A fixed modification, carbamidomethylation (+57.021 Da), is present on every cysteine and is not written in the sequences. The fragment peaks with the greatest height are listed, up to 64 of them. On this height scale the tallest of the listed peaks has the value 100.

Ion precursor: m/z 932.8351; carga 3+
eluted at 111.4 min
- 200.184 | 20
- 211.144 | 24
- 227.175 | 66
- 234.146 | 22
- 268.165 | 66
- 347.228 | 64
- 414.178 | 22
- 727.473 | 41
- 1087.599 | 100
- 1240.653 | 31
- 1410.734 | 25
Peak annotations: 234.146 y2 +SK, 347.228 y3 +L, 727.473 y7, 1087.599 y11, 227.175 b2 +IL, 1240.653 b12, 211.144 int. PL, 268.165 int. PLG, 414.178 int. PMGQ
First choice: ILLTPMGQTGVEPLGAMGSDTPIAVLSK, probability 60%
Measured neutral mass: 2795.483 Da

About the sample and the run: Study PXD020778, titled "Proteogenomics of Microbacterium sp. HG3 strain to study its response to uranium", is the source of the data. Sample organism: Microbacterium sp. Sample conditions: strain: HG3. Digestion of the proteins employed trypsin. Instrument used: Q Exactive HF.